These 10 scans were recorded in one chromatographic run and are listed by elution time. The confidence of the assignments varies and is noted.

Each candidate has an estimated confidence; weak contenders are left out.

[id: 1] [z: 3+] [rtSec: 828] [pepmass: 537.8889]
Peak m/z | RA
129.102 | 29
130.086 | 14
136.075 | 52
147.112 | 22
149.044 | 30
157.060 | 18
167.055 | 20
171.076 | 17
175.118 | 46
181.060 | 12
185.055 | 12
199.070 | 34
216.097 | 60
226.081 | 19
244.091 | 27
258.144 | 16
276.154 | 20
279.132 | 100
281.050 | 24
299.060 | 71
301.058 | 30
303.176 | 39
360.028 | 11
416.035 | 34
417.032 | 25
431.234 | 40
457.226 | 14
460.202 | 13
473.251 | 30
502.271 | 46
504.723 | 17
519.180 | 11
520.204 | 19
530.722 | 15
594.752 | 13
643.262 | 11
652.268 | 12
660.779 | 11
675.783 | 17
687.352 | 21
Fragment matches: {"a2": 216.097, "y1": 175.118, "y4": 502.271, "y3": 431.234, "y2": 303.176, "b2": 244.091, "y6": 687.352, "b2-H2O": 226.081, "y9^2+": 504.723, "y13-H2O^2+": 675.783, "y8-H2O^2+": 460.202}
Candidate: NEGSESAPEGQAQQR with an aluminium ion in place of three protons (+23.958 Da) (unlocalised) (confidence 0.90)
Protein: Y-box-binding protein 1 (Ybx1, P62960)
Residues: 169-183

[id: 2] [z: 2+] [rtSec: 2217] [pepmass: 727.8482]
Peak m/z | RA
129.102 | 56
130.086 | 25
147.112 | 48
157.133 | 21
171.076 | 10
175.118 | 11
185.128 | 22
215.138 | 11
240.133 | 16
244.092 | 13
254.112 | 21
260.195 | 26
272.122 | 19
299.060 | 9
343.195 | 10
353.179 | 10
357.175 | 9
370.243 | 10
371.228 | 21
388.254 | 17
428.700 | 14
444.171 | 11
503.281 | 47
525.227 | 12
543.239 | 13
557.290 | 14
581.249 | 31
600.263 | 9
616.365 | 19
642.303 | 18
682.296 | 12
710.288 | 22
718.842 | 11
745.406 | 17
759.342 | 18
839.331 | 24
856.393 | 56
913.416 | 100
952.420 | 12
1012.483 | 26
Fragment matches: {"y1-H2O": 129.102, "y1": 147.112, "y4": 503.281, "y2": 260.195, "y1-NH3": 130.086, "b7": 839.331, "b2": 185.128, "b6": 710.288, "a2": 157.133, "y3-NH3": 371.228, "y5": 616.365, "y3": 388.254, "y6": 745.406, "b5": 557.290, "internal DQ": 244.092, "a6": 682.296, "b8": 952.420, "prec-H2O^2+": 718.842, "y3-H2O": 370.243, "internal IDQ": 357.175}
Candidate: IAEKDEEIDQLK plus an aluminium ion in place of three protons (+23.958 Da), site not determined (confidence 0.90)

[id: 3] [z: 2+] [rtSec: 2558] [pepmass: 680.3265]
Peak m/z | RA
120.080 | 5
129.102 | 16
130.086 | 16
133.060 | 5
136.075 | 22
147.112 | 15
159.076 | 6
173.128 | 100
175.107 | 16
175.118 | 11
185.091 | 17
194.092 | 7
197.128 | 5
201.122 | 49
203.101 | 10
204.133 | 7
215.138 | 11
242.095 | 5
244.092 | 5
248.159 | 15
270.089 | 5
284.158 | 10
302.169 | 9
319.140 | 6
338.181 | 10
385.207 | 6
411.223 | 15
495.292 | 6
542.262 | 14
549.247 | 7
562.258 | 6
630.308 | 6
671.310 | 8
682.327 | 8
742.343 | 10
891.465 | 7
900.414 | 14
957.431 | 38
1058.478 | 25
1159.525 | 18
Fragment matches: {"a2": 173.128, "b2": 201.122, "y9": 957.431, "y10": 1058.478, "imm Y": 136.075, "y11": 1159.525, "internal TT-H2O": 185.091, "y1-NH3": 130.086, "internal TT-CO": 175.107, "y1-H2O": 129.102, "y2": 248.159, "y3": 411.223, "y1": 147.112, "y8": 900.414, "y4": 542.262, "internal LT": 215.138, "internal TT": 203.101, "b3-H2O": 284.158, "y6": 742.343, "b3": 302.169, "y5": 671.310, "b4-H2O": 385.207, "internal TG": 159.076, "internal LT-H2O": 197.128}
Candidate: SLTTGGTAEMYTK (confidence 0.99)
Molecular formula: C57H94N14O22S
Monoisotopic mass: 1358.6388 Da
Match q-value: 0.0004
Protein: Ribosyldihydronicotinamide dehydrogenase [quinone] (Nqo2, Q9JI75)
Residues: 146-158
Cleavage: one end was not made by the enzyme
Order taken from the database: S1-L2, G6-T7

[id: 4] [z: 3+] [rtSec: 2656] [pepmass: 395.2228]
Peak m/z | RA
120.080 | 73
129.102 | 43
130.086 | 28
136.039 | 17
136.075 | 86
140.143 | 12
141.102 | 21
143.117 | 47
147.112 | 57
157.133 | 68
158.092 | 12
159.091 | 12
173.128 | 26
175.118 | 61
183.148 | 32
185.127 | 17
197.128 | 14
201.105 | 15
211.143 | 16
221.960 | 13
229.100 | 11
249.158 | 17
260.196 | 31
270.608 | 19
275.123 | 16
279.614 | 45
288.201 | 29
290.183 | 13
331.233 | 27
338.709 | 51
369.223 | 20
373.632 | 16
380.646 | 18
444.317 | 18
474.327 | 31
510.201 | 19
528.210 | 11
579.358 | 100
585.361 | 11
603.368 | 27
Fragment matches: {"y1": 147.112, "y1-H2O": 129.102, "y2": 260.196, "y1-NH3": 130.086, "y3": 331.233, "y4": 444.317}
Candidate: KEEE[Dehydrated]ELIALK (confidence 0.10); or KE[Dehydrated]EEELIALK (confidence 0.10); or KEE[Dehydrated]EELIALK (confidence 0.10); or KEEEE[Dehydrated]LIALK (confidence 0.10)

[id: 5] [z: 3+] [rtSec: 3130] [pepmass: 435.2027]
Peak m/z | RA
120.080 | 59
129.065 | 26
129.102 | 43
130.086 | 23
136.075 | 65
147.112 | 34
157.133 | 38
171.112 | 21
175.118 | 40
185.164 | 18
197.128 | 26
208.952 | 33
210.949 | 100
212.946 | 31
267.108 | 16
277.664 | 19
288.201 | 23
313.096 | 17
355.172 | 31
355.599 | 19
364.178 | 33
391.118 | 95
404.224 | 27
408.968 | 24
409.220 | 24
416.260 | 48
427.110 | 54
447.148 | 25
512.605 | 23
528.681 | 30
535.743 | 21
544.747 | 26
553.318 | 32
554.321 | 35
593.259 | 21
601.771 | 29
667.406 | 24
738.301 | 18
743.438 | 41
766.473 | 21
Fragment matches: {"imm F": 120.080, "y1-H2O": 129.102, "y1": 147.112, "y10^2+": 601.771, "y9^2+": 544.747, "y1-NH3": 130.086, "y9-H2O^2+": 535.743, "y10-NH3^2+": 593.259}
Candidate: TNAENEFVTIK with a potassium ion in place of a proton (+37.956 Da); the site is not settled (confidence 0.25)

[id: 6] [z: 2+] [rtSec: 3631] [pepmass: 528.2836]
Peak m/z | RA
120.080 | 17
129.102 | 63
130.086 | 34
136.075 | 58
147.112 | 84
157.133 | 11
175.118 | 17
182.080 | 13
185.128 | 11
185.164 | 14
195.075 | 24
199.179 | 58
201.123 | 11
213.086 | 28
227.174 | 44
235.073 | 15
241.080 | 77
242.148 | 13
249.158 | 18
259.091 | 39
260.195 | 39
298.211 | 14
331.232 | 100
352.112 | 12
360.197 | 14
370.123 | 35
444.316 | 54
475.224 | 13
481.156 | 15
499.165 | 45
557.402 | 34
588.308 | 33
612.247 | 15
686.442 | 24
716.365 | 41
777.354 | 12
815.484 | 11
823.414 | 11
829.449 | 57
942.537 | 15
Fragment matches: {"y3": 331.232, "y1": 147.112, "b2-H2O": 241.080, "y1-H2O": 129.102, "internal LI-CO": 199.179, "y4": 444.316, "b4": 499.165, "internal LI": 227.174, "y2": 260.195, "b2": 259.091, "b3": 370.123, "y5": 557.402, "y1-NH3": 130.086, "y6": 686.442, "b5": 612.247, "b4-H2O": 481.156, "internal LIA": 298.211, "b3-H2O": 352.112, "internal IA-CO": 157.133, "internal IA": 185.128}
Candidate: EEE[Dehydrated]ELIALK (confidence 0.45); or EE[Dehydrated]EELIALK (confidence 0.20); or E[Dehydrated]EEELIALK (confidence 0.20)

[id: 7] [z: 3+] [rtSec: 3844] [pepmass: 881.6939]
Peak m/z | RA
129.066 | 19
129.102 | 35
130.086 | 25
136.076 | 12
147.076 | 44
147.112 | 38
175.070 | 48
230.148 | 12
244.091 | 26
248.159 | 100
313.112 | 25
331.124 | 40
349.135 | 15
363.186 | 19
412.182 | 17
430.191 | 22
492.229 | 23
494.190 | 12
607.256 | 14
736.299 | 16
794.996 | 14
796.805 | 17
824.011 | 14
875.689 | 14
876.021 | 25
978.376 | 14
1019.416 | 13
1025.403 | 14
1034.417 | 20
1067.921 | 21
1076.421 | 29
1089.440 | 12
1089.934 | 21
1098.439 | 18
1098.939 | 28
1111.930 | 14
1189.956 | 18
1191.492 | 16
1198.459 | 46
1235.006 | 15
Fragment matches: {"y2": 248.159, "b2": 175.070, "a2": 147.076, "b4-H2O": 331.124, "y1": 147.112, "y1-H2O": 129.102, "y19^2+ 13C": 1098.939, "b3-H2O": 244.091, "y1-NH3": 130.086, "prec-NH3^3+": 876.021, "y4": 492.229, "b5-H2O": 430.191, "y19-NH3^2+": 1089.934, "y18^2+": 1034.417, "y3": 363.186, "y19^2+": 1098.439, "y6": 736.299, "y21^2+": 1191.492, "y22^2+": 1235.006, "b4": 349.135, "prec-H2O^3+": 875.689, "y18-H2O^2+": 1025.403, "y5": 607.256, "y19-H2O^2+": 1089.440, "y2-H2O": 230.148}
Candidate: SSSSVQLMESSESTNTTIEDEDTK and a calcium ion in place of two protons (+37.947 Da), position not fixed by the fragments (confidence 0.40)

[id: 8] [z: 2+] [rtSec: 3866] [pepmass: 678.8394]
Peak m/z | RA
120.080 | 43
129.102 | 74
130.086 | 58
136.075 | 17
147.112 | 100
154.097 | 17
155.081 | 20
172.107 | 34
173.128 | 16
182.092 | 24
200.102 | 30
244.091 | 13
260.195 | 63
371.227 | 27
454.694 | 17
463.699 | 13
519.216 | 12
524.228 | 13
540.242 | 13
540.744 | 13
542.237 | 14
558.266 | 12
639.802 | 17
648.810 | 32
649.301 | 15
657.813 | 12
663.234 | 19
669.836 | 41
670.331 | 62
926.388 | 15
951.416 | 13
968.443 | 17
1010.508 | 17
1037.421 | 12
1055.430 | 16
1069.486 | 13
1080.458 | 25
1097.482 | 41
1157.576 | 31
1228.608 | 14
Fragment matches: {"y1": 147.112, "y1-H2O": 129.102, "y2": 260.195, "prec-NH3^2+": 670.331, "y1-NH3": 130.086, "imm F": 120.080, "b9": 1097.482, "prec-H2O^2+": 669.836, "a2": 172.107, "y9": 1157.576, "b2": 200.102, "y3-H2O": 371.227, "b9-NH3": 1080.458, "b2-H2O": 182.092, "y8": 1010.508, "b8": 968.443, "y10": 1228.608, "a9": 1069.486, "b8-NH3": 951.416, "b5-H2O": 558.266}
Candidate: QAFTQQIEELK and a sodium ion in place of a proton (+21.982 Da), position not fixed by the fragments (confidence 0.90)

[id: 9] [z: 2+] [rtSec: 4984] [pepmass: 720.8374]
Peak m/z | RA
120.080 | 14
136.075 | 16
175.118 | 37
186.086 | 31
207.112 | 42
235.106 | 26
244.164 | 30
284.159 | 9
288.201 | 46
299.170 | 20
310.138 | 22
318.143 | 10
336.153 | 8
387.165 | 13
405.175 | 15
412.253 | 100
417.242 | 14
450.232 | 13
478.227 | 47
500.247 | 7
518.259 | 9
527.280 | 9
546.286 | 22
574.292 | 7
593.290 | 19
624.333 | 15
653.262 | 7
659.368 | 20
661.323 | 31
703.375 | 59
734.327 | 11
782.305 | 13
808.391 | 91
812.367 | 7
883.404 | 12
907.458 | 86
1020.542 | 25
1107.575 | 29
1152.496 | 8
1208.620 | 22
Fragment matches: {"y2": 288.201, "y1": 175.118, "b2": 186.086, "y4": 546.286, "b3": 299.170, "y5": 659.368, "y3": 417.242, "b7": 782.305, "y7": 883.404, "y6": 812.367}
Candidate: ANLMQAEIEELR with an aluminium ion in place of three protons (+23.958 Da) (unlocalised) (confidence 0.90)
Protein: Myosin-4 (Myh4, Q5SX39)
Residues: 1682-1693

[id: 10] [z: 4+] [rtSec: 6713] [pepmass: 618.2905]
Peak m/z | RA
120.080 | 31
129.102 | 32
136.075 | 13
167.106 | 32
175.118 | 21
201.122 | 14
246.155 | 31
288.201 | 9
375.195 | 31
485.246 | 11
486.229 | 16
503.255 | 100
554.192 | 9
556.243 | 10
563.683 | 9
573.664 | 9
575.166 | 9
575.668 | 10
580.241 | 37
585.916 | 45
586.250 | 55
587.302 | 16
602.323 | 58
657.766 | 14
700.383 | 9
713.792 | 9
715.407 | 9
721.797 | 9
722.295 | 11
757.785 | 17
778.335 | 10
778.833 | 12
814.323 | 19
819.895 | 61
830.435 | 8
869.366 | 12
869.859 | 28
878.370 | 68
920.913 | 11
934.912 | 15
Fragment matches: {"y4": 503.255, "b15^2+": 878.370, "y5": 602.323, "y2": 246.155, "y3": 375.195, "b15-NH3^2+": 869.859, "y1": 175.118, "y4-NH3": 486.229, "b5": 587.302, "b16^2+": 934.912, "y11^2+": 657.766, "internal IS": 201.122, "y13^2+ 13C": 778.833, "b15-H2O^2+": 869.366, "y12^2+ 13C": 722.295, "y4-H2O": 485.246, "y13^2+": 778.335, "y12^2+": 721.797, "b6": 700.383, "y6": 715.407, "y7": 830.435}
Candidate: KLETDISQIQGEMEDIVQEAR with a potassium ion in place of a proton (+37.956 Da) (unlocalised) (confidence 0.90)

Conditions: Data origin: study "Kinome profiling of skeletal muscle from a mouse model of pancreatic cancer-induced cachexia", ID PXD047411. This sample is of Mus musculus origin. Experimental condition: strain: C57BL/6J; material: quadriceps muscle; extract: multiplexed kinase inhibitor bead enrichment. Digestion was done with trypsin. These are HCD spectra acquired on Q Exactive HF.